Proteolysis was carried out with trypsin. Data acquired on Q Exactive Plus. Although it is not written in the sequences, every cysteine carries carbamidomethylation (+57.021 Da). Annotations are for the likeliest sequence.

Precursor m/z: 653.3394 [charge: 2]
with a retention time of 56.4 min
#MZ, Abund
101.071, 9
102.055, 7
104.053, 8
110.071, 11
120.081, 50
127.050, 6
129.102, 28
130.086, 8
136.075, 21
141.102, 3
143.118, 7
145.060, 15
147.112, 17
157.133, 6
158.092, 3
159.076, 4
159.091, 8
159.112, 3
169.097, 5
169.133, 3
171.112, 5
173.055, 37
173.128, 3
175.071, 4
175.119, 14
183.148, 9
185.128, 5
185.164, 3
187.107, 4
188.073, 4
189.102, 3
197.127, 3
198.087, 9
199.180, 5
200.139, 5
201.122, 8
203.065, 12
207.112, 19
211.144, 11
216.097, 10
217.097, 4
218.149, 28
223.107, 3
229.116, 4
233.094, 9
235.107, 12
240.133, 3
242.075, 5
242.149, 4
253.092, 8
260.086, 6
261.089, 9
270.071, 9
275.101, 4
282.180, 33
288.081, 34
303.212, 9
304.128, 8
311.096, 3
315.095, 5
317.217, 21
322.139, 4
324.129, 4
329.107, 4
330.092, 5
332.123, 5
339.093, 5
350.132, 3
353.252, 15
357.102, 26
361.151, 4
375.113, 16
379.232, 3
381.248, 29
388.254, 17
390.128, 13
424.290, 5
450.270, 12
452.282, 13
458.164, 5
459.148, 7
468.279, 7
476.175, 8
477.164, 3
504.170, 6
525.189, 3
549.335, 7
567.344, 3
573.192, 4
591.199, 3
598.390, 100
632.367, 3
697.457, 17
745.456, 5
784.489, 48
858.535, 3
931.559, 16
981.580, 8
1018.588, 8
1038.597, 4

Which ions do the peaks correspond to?
147.112 [y1 +K], 218.149 [y2 +A], 317.217 [y3 +V], 388.254 [y4 +A], 598.390 [y6 +PL], 697.457 [y7 +V], 784.489 [y8 +S], 931.559 [y9 +F], 1018.588 [y10 +S], 173.055 [b2 +DG], 288.081 [b3 +D], 375.113 [b4 +S], 129.102 [y1-H2O], 130.086 [y1-NH3], 200.139 [y2-H2O], 201.122 [y2-NH3], 270.071 [b3-H2O], 357.102 [b4-H2O], 504.170 [b5-H2O], 591.199 [b6-H2O], 145.060 [a2], 260.086 [a3], 143.118 [int AV-CO], 157.133 [int LA-CO], 159.112 [int SV-CO], 169.097 [int SV-H2O], 169.133 [int VP-CO], 171.112 [int AV], 175.071 [int DS-CO], 183.148 [int PL-CO], 185.128 [int LA], 187.107 [int SV], 197.127 [int VP], 203.065 [int DS], 207.112 [int SF-CO], 211.144 [int PL], 217.097 [int SF-H2O], 235.107 [int SF], 242.149 [int AVA], 282.180 [int PLA], 304.128 [int SFS-H2O], 322.139 [int SFS], 332.123 [int DSF-H2O], 350.132 [int DSF], 381.248 [int VPLA], 452.282 [int PLAVA], 120.081 [imm. F]

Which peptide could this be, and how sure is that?
  DGDSFSVPLAVAK (99%)

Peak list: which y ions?
y1, y2, y3, y4, y6, y7, y8, y9 and y10.

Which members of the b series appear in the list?
b2, b3 and b4.

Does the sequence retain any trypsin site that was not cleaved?
No.

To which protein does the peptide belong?
SKP1 component POZ domain-containing protein (PTTT1_LOCUS903, A0A8J9S197), residues 4 to 16.